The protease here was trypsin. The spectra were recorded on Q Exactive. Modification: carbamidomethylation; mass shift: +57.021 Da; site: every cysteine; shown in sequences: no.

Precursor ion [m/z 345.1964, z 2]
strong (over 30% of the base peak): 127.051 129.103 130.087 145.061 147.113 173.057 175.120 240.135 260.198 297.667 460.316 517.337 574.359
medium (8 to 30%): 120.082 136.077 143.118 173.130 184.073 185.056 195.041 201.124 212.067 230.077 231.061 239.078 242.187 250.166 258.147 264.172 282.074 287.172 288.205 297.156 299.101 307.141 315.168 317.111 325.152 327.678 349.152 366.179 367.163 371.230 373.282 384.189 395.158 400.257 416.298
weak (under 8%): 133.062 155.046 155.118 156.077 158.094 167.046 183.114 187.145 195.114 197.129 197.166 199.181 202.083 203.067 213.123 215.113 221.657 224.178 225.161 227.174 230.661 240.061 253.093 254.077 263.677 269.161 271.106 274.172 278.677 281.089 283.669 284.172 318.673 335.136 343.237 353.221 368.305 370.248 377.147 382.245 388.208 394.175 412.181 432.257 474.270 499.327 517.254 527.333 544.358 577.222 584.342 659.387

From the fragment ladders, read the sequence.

The precursor's neutral mass is 688.378 Da, given m/z 345.1964 and charge 2+.

Series: y; read from: C-terminus; start: water plus a proton (19.018):
y1 147.113: +128.095 = K
y2 260.198: +113.085 = L/I
y3 373.282: +113.084 = L/I
y4 460.316: +87.034 = S
y5 517.337: +57.021 = G
y6 574.359: +57.022 = G
Difference between MH+ and the last y ion: 115.03 = D

For the b series, read from the N-terminus and start from a proton (1.007):
b2 173.057: +172.050 = a gap, perhaps D + G
b3 230.077: +57.020 = G
b4 317.111: +87.034 = S
From the end of the b ladder to the whole peptide (MH+, less water): 354.26 = an unread stretch

Spectrum assigned to DGGSLLK (calc. 688.376 Da). Note that the steps do not separate L from I.

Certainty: 0.99
Assignments:
mz,ion
129.103,y1-H2O+
130.087,y1-NH3+
145.061,a2+
147.113,y1+
155.046,b2-H2O+
173.057,b2+
173.130,internal-SL-CO
183.114,internal-SL-H2O
201.124,internal-SL
202.083,a3+
212.067,b3-H2O+
221.657,y4-H2O++
230.077,b3+
230.661,y4++
240.135,internal-GSL-H2O
242.187,y2-H2O+
250.166,y5-H2O++
258.147,internal-GSL
260.198,y2+
278.677,y6-H2O++
299.101,b4-H2O+
315.168,internal-GGSL
317.111,b4+
371.230,internal-GSLL
373.282,y3+
412.181,b5-H2O+
460.316,y4+
499.327,y5-H2O+
517.337,y5+
574.359,y6+